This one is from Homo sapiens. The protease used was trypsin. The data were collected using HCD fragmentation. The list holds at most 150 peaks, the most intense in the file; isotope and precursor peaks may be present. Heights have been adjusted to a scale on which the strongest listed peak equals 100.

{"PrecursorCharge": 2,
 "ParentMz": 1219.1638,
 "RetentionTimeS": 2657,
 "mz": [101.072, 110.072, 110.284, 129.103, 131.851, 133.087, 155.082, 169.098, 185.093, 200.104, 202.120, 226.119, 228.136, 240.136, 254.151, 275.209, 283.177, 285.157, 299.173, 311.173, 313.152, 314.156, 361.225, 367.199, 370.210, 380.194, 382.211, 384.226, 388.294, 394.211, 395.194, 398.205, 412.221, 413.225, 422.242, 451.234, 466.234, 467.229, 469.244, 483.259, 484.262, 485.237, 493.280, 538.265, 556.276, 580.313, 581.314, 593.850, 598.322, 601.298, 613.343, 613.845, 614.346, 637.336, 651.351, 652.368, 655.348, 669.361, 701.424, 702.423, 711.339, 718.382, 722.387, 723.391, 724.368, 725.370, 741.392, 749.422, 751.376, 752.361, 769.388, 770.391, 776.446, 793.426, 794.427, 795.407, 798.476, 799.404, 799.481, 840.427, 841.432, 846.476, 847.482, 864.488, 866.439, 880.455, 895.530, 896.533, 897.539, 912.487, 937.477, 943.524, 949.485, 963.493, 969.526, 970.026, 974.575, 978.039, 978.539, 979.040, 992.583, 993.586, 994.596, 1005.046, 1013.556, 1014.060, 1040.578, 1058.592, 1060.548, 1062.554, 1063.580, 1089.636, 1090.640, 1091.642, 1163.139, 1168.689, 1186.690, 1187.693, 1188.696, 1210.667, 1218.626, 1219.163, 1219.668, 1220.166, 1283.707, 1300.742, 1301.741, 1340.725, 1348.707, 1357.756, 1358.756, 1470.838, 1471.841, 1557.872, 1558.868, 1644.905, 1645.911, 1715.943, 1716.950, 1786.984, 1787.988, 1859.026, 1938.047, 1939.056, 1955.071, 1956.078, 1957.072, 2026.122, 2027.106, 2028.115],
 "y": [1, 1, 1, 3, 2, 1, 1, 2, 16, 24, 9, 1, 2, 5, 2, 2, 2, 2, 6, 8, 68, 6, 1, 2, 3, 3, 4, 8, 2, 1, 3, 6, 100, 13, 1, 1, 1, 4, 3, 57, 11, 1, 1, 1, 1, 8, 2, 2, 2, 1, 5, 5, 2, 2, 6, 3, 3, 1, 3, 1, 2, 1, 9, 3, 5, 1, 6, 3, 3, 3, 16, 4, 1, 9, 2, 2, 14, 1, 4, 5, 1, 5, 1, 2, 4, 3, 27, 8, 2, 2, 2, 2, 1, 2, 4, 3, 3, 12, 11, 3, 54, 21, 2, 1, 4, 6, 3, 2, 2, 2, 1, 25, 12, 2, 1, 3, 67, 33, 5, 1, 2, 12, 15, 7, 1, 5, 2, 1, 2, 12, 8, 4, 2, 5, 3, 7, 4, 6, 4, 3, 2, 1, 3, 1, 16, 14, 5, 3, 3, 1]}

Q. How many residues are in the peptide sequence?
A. It contains 25 residues.

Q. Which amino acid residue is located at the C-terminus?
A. K, that is, lysine.

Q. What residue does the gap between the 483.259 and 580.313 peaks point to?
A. The gap equals 97.054 and corresponds to proline (P), which has a residue mass of 97.053.

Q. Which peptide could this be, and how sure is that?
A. (ac)-AAQVAPAAASSLGNPPPPPPSELKK
Estimated probability: 99%

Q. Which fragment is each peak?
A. b4+ 412.22 | b3+ 313.15 | y11+ 1186.69 | b5+ 483.26 | y9+ 992.58 | y11+ 13C 1187.69 | y8+ 895.53 | y10+ 1089.64 | int. AQ 200.10 | y9+ 13C 993.59 | b2+ 185.09 | y20+ 1955.07 | precursor++ 13C 1219.67 | y20+ 13C 1956.08 | y7+ 798.48 | b4+ 13C 413.23 | y10+ 13C 1090.64 | y13+ 1357.76 | y20++ 978.04 | precursor++ 1219.16 | y20++ 13C 978.54 | b5+ 13C 484.26 | b8+ 722.39 | b9+ 793.43 | int. APAA 311.17 | y8+ 13C 896.53 | a4+ 384.23 | b6+ 580.31 | y13+ 13C 1358.76 | y16+ 1644.91 | precursor++ 13C2 1220.17 | int. AQV 299.17 | int. PAAAS 398.21 | b3+ 13C 314.16 | y21++ 13C 1014.06 | y17+ 1715.94 | b7+ 651.35 | y11+ 13C2 1188.70 | y20+ 13C2 1957.07 | y15+ 1557.87 | y12+ 1300.74 | int. APA 240.14 | y17+ 13C 1716.95 | int. LGNP 382.21 | y16+ 13C 1645.91 | y21++ 1013.56 | y14+ 1470.84 | y7+ 13C 799.48 | y20-NH3++ 969.53 | y21+ 2026.12 | y6+ 701.42 | int. AQVA 370.21 | y9-H2O+ 974.58 | y18+ 1786.98 | b10+ 880.46 | y15+ 13C 1558.87 | b8+ 13C 723.39 | y1-H2O+ 129.10 | y11-H2O+ 1168.69 | int. PPSELK 652.37 | y20-NH3+ 1938.05 | b4-NH3+ 395.19 | y20++ 13C2 979.04 | y20-NH3++ 13C 970.03 | y9+ 13C2 994.60 | y12+ 13C 1301.74 | y14+ 13C 1471.84 | b9+ 13C 794.43 | y10+ 13C2 1091.64 | b6+ 13C 581.31 | y3+ 388.29 | y18+ 13C 1787.99 | y2+ 275.21 | int. AP 169.10 | a3+ 285.16 | int. QV 228.14 | y8+ 13C2 897.54 | y21-NH3++ 1005.05 | y12-NH3+ 1283.71 | y13-NH3+ 1340.73 | b5-NH3+ 466.23 | b11-H2O+ 949.49 | int. PAAASS 485.24 | Imm-Q 101.07 | y20-NH3+ 13C 1939.06 | b4-H2O+ 394.21 | y6+ 13C 702.42